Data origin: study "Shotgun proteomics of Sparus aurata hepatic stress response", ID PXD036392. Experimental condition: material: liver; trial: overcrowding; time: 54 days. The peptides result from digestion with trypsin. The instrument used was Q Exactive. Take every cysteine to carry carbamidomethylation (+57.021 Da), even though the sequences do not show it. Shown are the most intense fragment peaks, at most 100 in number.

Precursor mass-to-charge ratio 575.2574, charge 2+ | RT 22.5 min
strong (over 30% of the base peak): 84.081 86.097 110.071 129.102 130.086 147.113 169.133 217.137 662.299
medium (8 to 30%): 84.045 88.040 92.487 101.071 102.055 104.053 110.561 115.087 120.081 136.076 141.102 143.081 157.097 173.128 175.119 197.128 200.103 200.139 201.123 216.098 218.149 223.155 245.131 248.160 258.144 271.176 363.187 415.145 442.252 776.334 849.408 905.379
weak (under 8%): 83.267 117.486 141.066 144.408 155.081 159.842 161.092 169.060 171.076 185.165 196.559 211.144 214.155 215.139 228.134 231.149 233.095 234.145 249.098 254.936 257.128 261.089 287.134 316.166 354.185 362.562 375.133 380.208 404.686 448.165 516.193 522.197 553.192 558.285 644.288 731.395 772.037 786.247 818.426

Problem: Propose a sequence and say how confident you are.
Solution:
1. IMENPSDDTK (prob. 0.99)

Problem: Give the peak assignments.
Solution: 147.113 y1 | 248.160 y2 | 363.187 y3 | 662.299 y6 | 776.334 y7 | 905.379 y8 | 245.131 b2 | 129.102 y1-H2O | 130.086 y1-NH3 | 644.288 y6-H2O | 217.137 a2 | 375.133 int MEN | 415.145 int PSDD | 516.193 int PSDDT | 84.045 Imm-E-H2O | 84.081 Imm-K-NH3 | 86.097 Imm-L/I | 88.040 Imm-D | 102.055 Imm-E | 104.053 Imm-M

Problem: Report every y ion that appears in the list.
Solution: y1, y2, y3, y6, y7 and y8.

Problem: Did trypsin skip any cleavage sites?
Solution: Missed cleavages: none.